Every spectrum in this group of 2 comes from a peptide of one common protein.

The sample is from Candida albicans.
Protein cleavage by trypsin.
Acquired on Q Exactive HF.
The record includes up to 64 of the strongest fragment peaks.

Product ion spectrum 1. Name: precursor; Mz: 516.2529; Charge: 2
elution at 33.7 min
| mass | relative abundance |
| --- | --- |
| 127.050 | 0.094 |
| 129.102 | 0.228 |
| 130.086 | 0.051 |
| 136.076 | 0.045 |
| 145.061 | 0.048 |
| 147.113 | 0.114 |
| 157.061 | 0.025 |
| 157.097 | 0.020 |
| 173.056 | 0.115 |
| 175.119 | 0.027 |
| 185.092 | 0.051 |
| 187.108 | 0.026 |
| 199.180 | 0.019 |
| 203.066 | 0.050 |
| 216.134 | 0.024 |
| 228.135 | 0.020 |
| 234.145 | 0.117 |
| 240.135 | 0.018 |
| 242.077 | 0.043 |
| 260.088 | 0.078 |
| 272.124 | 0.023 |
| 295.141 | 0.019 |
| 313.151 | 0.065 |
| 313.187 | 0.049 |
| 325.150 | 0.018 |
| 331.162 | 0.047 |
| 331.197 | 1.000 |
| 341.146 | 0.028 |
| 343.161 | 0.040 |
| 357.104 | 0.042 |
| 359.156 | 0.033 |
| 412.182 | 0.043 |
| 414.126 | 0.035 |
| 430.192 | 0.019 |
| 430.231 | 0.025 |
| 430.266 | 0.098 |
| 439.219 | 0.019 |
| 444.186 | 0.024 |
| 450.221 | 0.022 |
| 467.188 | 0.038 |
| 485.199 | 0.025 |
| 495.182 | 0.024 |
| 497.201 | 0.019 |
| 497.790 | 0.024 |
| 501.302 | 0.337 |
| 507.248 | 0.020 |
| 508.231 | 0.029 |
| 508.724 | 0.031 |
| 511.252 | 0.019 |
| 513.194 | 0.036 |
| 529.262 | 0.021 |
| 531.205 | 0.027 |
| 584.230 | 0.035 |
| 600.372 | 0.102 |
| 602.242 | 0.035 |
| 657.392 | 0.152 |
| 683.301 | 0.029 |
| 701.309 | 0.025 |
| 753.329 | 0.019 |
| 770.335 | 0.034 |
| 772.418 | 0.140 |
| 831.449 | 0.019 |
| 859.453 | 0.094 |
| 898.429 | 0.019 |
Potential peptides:
1) GDSN[+0.9840]GVAVPSK	99%
Fragment assignments: 129.102: y1-H2O, 130.086: y1-NH3, 145.061: a2, 147.113: y1, 157.097: internal GV, 173.056: b2, 185.092: internal PS, 203.066: internal DS, 216.134: y2-H2O, 228.135: internal GVA, 234.145: y2, 242.077: b3-H2O, 260.088: b3, 272.124: internal N[+0.9840]GV, 313.187: y3-H2O, 331.197: y3, 343.161: internal N[+0.9840]GVA, 357.104: b4-H2O, 359.156: internal SN[+0.9840]GV, 414.126: b5-H2O, 430.231: y9++, 430.266: y4, 501.302: y5, 507.248: precursor-H2O++, 513.194: b6-H2O, 531.205: b6, 584.230: b7-H2O, 600.372: y6, 602.242: b7, 657.392: y7, 683.301: b8-H2O, 701.309: b8, 772.418: y8, 859.453: y9

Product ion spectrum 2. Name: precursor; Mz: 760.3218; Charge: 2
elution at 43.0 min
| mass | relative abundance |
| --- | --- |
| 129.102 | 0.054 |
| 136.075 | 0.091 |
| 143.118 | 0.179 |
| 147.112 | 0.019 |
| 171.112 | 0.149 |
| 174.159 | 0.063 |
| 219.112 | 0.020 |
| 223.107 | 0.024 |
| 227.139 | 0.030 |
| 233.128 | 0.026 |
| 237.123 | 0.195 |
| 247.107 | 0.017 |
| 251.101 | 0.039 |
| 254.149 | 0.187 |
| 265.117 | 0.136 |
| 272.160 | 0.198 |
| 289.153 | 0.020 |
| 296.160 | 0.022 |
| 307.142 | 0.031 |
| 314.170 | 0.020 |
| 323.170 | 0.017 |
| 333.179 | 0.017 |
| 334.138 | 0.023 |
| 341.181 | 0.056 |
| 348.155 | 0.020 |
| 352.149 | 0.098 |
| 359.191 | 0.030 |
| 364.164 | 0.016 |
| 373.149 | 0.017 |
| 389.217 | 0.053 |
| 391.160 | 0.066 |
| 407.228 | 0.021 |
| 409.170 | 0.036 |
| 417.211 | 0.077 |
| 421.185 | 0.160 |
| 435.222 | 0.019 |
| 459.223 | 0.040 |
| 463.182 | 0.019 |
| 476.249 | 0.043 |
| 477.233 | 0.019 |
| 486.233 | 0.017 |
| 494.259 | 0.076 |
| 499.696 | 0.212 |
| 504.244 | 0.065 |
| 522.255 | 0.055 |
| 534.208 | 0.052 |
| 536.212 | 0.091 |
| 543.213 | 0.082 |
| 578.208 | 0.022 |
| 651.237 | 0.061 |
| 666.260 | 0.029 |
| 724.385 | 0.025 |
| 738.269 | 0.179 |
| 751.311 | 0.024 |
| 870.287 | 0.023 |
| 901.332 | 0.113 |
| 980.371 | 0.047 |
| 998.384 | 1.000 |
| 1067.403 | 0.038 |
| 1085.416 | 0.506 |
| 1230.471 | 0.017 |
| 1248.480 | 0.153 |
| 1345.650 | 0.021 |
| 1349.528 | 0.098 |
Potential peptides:
1) GITYSPYSDN[+0.9840]GGC[+57.0215]K	99%
Fragment assignments: 129.102: y1-H2O, 136.075: imm(Y), 143.118: a2, 147.112: y1, 171.112: b2, 223.107: internal YS-CO, 237.123: internal TY-CO, 247.107: internal TY-H2O, 251.101: internal YS, 254.149: b3-H2O, 265.117: internal TY, 272.160: b3, 307.142: y2, 334.138: internal TYS-H2O, 348.155: internal YSP, 352.149: internal TYS, 364.164: y3, 407.228: a4, 417.211: b4-H2O, 421.185: y4, 435.222: b4, 463.182: internal PYSD, 494.259: a5, 499.696: y9++, 504.244: b5-H2O, 522.255: b5, 534.208: y10-H2O++, 536.212: y5, 543.213: y10++, 578.208: internal PYSDN[+0.9840], 651.237: y6, 666.260: y12-H2O++, 738.269: y7, 751.311: precursor-H2O++, 901.332: y8, 980.371: y9-H2O, 998.384: y9, 1067.403: y10-H2O, 1085.416: y10, 1230.471: y11-H2O, 1248.480: y11, 1349.528: y12

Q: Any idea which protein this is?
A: Cell surface mannoprotein MP65 (MP65, Q59XX2).

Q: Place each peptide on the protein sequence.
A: GITYSPYSDNGGCK (128-141), GDSNGVAVPSK (323-333).

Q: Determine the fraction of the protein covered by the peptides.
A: 25 of 378 residues (7%).